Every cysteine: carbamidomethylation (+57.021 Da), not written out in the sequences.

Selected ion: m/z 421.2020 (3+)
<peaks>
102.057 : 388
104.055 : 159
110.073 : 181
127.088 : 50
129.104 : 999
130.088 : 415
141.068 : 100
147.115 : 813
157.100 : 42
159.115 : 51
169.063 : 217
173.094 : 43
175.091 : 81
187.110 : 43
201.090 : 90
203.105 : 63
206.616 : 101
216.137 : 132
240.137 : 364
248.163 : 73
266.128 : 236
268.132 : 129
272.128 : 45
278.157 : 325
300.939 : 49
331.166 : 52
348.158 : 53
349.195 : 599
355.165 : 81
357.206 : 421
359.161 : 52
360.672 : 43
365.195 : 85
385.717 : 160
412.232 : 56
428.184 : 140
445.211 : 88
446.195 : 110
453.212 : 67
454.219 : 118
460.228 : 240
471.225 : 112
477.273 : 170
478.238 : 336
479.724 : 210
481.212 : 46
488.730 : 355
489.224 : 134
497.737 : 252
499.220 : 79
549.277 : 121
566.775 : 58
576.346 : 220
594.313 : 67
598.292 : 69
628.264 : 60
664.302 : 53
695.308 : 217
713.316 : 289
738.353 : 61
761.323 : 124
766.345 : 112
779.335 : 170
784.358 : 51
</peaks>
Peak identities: 147.115 [y1], 278.157 [y2], 349.195 [y3], 478.238 [y4], 549.277 [y5], 664.302 [y6], 779.335 [y7], 454.219 [y8^2], 488.730 [y9^2], 566.775 [y11^2], 355.165 [b4], 598.292 [b6], 713.316 [b7], 784.358 [b8], 129.104 [y1-H2O], 130.088 [y1-NH3], 460.228 [y4-H2O], 761.323 [y7-H2O], 445.211 [y8-H2O^2], 479.724 [y9-H2O^2], 169.063 [b2-H2O], 268.132 [b3-H2O], 695.308 [b7-H2O], 348.158 [b7-H2O^2], 766.345 [b8-H2O], 102.057 [a1], 157.100 [internal GV], 173.094 [internal AE-CO], 201.090 [internal AE], 272.128 [internal AEA], 359.161 [internal KDD], 428.184 [internal S[Dehydrated]KDD], 104.055 [imm(M)]
Candidate: EGVS[Dehydrated]KDDAEAMK
Assignment confidence: more likely than not, 65%
Next best: EGVSKD[Dehydrated]DAEAMK, less likely, 15%
Observed mass: 1260.584 Da

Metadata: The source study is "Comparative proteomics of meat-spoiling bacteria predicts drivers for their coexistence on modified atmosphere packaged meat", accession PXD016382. Sample conditions: material: bacterial cells; medium: meat simulation medium; time: exponential growth phase. Proteolytic enzyme: trypsin. The fragmentation method was HCD, and the measurements were made on Q Exactive HF-X.